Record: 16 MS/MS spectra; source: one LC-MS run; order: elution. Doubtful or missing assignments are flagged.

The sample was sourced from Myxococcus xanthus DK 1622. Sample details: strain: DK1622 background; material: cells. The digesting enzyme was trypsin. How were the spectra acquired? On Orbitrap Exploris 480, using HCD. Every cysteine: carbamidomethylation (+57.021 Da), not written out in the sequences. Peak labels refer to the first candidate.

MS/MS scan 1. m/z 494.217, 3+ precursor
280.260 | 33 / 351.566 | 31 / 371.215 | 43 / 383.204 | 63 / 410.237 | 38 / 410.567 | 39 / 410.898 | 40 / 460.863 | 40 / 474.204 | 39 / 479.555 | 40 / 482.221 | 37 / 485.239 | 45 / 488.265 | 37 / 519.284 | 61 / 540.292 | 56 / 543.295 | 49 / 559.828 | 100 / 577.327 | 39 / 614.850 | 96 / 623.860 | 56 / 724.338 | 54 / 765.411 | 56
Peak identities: -
Candidate peptides: unassigned
Precursor neutral mass: 1479.629 Da

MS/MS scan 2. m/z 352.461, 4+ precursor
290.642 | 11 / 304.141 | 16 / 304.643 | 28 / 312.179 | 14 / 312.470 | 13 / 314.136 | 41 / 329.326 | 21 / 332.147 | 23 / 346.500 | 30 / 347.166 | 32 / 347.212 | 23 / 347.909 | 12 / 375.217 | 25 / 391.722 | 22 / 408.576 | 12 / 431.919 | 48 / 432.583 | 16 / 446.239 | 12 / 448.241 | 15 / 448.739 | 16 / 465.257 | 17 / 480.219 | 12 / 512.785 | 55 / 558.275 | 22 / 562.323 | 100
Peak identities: 375.22 is y(9)^3, 431.92 is y(11)^3, 448.74 is y(7)^2, 512.79 is y(8)^2, 562.32 is y(9)^2
Candidate peptides:
1) IAVVKDREHAIR: moderate, 65%
Precursor neutral mass: 1405.815 Da

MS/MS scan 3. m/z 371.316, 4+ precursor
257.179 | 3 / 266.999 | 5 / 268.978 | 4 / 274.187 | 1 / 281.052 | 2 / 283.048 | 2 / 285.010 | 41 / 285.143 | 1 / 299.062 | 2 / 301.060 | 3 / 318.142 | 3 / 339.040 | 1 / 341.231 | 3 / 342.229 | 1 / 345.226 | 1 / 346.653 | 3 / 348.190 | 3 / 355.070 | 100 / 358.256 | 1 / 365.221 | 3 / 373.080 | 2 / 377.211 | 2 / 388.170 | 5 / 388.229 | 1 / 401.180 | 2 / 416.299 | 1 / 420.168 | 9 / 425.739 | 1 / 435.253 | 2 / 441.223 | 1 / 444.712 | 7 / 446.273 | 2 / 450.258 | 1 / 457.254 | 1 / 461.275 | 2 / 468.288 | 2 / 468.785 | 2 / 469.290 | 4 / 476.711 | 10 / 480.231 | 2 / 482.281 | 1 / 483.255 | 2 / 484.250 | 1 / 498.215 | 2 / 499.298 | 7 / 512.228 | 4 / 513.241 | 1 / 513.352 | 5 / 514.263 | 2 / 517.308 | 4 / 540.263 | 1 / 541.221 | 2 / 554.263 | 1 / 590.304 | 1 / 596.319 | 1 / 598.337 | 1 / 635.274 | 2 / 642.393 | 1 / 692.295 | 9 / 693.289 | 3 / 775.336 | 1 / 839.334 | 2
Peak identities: -
Candidate peptides: no confident match
Precursor neutral mass: 1481.235 Da

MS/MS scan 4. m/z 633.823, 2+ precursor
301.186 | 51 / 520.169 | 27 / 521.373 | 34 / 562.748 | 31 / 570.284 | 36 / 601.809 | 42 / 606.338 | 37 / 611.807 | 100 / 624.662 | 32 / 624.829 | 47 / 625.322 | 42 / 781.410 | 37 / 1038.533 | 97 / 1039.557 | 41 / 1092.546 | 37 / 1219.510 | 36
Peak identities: -
Candidate peptides: unidentified
Precursor neutral mass: 1265.631 Da

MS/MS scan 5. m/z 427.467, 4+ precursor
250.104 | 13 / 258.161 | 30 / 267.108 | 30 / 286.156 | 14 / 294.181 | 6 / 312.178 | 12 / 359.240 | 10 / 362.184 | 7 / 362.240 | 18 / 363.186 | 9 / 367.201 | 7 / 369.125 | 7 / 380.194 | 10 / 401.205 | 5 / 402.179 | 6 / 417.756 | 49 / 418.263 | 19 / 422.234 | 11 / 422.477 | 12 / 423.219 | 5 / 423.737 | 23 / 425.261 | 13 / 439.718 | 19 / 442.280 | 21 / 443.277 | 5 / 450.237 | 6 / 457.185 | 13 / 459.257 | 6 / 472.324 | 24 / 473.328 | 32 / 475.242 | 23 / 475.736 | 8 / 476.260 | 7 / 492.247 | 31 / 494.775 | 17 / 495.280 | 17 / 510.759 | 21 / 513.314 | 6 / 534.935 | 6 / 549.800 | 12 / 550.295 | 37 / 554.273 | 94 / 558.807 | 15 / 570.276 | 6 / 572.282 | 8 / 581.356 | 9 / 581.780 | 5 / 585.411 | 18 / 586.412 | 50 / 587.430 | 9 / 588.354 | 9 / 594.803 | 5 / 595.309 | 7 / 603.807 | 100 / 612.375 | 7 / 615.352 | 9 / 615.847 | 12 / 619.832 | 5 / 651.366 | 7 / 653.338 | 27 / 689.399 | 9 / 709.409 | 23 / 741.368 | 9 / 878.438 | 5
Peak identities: -
Candidate peptides: unknown
Precursor neutral mass: 1705.839 Da

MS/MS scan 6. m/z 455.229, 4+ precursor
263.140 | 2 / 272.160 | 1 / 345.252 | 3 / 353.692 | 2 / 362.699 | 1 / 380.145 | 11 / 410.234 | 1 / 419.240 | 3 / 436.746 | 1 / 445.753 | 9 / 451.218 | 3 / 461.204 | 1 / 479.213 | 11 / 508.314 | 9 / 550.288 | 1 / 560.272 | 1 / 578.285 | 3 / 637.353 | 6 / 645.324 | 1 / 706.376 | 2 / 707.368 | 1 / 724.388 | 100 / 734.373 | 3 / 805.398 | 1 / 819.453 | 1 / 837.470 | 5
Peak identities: -
Candidate peptides: unassigned
Precursor neutral mass: 1816.887 Da
Seems to contain ions of: ALSEYVVK, charge 2, m/z 454.76; its peaks: 272.16 is b(3), 345.25 is y(3), 508.31 is y(4), 637.35 is y(5), 724.39 is y(6), 837.47 is y(7)

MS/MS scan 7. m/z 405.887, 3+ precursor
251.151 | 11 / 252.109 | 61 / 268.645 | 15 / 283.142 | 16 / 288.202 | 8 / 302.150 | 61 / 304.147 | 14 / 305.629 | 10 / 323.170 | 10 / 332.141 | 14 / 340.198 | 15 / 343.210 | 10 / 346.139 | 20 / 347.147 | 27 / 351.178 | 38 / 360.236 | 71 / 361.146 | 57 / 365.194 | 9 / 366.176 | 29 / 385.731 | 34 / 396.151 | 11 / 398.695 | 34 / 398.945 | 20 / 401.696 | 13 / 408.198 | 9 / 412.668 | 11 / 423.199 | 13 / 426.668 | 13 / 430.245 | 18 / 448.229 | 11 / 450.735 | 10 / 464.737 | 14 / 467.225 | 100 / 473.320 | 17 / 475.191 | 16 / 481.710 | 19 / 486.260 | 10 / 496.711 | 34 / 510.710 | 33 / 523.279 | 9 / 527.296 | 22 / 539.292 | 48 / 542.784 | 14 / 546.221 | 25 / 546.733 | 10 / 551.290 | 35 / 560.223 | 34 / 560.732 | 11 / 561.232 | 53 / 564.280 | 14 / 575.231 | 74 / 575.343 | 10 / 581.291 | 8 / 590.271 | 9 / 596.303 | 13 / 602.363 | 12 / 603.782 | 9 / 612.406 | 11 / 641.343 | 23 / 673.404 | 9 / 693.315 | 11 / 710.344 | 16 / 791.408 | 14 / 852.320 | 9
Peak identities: -
Candidate peptides: none found
Precursor neutral mass: 1214.639 Da

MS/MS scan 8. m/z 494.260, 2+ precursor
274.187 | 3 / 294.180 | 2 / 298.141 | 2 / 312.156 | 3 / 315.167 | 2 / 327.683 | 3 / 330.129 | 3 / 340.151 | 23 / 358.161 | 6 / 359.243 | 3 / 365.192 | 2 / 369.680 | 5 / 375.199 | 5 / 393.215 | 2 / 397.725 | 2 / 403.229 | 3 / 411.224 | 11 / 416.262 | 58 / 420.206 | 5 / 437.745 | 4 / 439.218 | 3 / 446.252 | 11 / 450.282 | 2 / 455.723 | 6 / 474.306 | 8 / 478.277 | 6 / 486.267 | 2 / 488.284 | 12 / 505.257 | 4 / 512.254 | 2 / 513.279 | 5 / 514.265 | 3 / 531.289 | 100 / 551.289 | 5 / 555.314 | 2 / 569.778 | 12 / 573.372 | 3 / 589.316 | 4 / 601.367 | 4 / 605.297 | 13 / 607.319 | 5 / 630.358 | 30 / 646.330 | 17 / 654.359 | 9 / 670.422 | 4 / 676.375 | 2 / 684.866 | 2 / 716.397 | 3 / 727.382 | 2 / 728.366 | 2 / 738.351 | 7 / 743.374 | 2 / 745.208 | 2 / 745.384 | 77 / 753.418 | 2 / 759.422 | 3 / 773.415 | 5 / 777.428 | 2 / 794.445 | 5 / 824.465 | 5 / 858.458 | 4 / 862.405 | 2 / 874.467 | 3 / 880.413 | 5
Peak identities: 330.13 is int DVD, 340.15 is b(3)-H2O, 358.16 is b(3), 359.24 is y(3), 416.26 is y(4), 439.22 is b(4)-H2O, 513.28 is y(5)-H2O, 514.27 is y(5)-NH3, 531.29 is y(5), 630.36 is y(6), 745.38 is y(7)
Candidate peptides:
1) ELDVDGLAR: very high, 98%
From protein: Uncharacterized protein (MXAN_0816, Q1DE44); Taxon: Myxococcus xanthus; Precursor neutral mass: 986.505 Da; Residues the ladder does not order: E1-L2, L7-R9

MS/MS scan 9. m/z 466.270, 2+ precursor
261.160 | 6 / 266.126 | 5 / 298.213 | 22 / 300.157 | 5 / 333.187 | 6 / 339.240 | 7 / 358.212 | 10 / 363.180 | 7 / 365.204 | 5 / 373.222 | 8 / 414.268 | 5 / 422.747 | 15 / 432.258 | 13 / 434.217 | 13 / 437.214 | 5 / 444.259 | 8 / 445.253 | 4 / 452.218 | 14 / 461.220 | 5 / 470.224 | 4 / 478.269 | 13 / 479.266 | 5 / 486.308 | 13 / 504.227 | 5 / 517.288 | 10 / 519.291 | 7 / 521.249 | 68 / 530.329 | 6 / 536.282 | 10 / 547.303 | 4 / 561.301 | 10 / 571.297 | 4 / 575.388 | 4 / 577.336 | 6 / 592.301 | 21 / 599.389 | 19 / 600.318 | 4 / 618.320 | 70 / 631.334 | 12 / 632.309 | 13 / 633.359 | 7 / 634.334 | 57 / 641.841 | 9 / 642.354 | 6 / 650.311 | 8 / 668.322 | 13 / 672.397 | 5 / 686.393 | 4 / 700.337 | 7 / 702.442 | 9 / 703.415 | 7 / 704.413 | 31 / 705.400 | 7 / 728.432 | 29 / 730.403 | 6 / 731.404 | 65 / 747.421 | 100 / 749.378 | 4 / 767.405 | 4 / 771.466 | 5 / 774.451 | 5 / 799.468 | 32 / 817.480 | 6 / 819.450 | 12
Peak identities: 298.21 is b(3), 363.18 is y(3), 365.20 is y(7)-H2O^2, 434.22 is y(4), 504.23 is y(5)-NH3, 521.25 is y(5), 634.33 is y(6), 747.42 is y(7)
Candidate peptides:
1) AILLSAGMR: moderate, 75%
Precursor neutral mass: 930.525 Da

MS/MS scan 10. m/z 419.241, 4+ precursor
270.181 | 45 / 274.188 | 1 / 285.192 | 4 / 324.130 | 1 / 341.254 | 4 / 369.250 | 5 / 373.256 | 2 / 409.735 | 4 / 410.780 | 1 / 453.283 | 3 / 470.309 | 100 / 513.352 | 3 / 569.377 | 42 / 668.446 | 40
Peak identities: -
Candidate peptides: unassigned
Precursor neutral mass: 1672.935 Da
Seems to contain ions of: GLVVPVVR, charge 2, m/z 419.78; its peaks: 270.18 is b(3), 274.19 is y(2), 369.25 is b(4), 373.26 is y(3), 470.31 is y(4), 569.38 is y(5), 668.45 is y(6)

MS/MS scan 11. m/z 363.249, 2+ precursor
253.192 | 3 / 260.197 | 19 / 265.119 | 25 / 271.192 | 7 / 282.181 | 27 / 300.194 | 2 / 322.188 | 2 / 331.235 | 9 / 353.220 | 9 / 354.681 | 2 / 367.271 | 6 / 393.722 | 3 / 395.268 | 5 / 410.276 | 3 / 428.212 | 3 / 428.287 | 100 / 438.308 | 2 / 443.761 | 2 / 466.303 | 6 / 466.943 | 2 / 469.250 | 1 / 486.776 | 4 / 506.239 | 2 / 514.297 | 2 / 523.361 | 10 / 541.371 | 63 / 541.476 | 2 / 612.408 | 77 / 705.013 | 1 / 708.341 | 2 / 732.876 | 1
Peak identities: -
Candidate peptides: no reliable match
Precursor neutral mass: 724.483 Da

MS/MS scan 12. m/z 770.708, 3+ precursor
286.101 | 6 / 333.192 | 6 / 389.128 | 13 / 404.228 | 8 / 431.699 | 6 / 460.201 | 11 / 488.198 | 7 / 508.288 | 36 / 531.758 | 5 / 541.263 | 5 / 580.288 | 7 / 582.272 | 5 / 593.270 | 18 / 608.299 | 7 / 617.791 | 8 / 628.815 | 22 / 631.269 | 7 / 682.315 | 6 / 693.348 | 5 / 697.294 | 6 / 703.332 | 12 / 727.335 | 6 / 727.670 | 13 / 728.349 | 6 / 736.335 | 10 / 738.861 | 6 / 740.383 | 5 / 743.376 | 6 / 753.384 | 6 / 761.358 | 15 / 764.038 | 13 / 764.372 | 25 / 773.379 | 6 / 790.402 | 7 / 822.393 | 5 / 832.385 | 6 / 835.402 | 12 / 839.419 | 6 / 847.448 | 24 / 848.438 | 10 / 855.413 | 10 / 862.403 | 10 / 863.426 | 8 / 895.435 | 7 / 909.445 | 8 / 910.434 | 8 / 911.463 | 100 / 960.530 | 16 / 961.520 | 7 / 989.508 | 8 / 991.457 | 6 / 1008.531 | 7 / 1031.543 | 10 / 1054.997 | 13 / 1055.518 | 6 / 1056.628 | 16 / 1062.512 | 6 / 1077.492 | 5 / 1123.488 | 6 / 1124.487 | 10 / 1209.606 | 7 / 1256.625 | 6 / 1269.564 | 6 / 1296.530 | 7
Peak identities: -
Candidate peptides: unassigned
Precursor neutral mass: 2309.102 Da

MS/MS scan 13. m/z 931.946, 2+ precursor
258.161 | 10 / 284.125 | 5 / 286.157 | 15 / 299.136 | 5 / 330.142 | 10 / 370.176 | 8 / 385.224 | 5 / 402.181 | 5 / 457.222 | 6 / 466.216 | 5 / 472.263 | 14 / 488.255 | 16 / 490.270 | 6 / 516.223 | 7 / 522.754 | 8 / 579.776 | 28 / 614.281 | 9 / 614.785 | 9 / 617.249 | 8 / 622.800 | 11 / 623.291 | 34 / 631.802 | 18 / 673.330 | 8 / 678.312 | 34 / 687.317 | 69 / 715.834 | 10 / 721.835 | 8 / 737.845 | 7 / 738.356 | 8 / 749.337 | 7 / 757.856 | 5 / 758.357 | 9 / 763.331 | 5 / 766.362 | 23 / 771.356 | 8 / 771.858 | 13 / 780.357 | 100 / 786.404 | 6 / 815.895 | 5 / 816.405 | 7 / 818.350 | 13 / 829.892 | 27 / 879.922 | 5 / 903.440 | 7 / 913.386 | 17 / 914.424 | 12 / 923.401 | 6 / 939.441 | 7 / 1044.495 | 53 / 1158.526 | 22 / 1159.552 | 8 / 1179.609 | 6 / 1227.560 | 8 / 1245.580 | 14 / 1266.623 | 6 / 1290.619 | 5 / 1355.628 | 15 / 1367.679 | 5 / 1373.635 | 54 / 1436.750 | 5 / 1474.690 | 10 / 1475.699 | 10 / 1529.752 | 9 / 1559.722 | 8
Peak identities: -
Candidate peptides: unknown
Precursor neutral mass: 1861.877 Da

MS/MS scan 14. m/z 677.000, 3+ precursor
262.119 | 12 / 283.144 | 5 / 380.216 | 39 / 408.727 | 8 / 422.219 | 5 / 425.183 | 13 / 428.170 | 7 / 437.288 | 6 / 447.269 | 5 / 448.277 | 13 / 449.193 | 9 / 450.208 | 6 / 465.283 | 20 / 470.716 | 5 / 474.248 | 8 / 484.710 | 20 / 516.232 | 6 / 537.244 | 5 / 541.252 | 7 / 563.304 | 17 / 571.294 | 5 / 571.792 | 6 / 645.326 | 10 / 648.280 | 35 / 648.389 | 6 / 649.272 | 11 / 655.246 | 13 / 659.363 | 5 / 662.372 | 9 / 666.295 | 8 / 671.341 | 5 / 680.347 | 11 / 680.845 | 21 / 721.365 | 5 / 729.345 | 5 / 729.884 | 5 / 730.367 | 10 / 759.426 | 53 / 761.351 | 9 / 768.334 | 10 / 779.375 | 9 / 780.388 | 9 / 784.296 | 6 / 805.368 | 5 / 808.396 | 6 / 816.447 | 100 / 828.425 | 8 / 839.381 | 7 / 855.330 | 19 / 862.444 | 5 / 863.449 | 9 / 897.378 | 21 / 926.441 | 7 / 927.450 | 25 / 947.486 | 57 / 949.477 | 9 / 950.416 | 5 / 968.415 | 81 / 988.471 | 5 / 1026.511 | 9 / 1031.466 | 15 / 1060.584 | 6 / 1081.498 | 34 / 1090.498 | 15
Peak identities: 380.22 is y(7)^2, 408.73 is y(8)^2, 448.28 is y(4), 449.19 is b(7)^2, 474.25 is y(9)^2, 484.71 is b(8)^2, 541.25 is b(9)^2, 563.30 is y(5), 655.25 is b(5), 662.37 is y(6), 759.43 is y(7), 768.33 is b(6), 816.45 is y(8), 897.38 is b(7), 947.49 is y(9), 968.42 is b(8), 1081.50 is b(9)
Candidate peptides:
1) ICHDELEALMGPVDTSLK via the M+1 peak: high, 90%
Precursor neutral mass: 2027.978 Da (M+1 peak); Residues the ladder does not order: I1-E5, T15-K18
Likely co-fragmented peptide: NFYFLEM[+15.9949]NTR, charge 2, m/z 675.81; its peaks: 262.12 is b(2), 425.18 is b(3), 537.24 is y(4), 779.38 is y(6), 926.44 is y(7)

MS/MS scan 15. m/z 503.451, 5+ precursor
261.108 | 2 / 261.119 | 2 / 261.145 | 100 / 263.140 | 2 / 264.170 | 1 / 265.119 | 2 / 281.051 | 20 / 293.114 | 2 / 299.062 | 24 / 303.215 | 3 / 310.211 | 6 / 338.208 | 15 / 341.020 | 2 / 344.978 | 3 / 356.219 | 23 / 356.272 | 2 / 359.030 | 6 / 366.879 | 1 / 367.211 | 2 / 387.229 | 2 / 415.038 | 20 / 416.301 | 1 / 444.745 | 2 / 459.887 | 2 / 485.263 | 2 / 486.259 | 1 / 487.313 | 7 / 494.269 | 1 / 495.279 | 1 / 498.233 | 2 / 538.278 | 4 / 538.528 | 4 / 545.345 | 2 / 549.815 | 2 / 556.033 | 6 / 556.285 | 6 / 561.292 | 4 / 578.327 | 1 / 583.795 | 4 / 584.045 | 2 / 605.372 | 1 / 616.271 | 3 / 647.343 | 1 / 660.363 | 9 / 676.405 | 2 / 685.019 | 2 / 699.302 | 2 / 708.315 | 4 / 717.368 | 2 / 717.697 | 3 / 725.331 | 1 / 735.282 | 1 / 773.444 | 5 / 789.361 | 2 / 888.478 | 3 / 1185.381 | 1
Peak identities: -
Candidate peptides: no reliable match
Precursor neutral mass: 2512.219 Da

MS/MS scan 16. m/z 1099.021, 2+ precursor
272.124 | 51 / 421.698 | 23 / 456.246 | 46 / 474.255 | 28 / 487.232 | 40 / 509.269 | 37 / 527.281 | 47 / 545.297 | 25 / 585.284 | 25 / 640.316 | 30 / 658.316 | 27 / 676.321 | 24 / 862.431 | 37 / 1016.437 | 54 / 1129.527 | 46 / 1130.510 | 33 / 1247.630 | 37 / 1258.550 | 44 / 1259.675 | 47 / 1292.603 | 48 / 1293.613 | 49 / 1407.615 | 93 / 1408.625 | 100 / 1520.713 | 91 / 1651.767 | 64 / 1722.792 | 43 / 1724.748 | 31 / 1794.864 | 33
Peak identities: -
Candidate peptides: no confident match
Precursor neutral mass: 2196.027 Da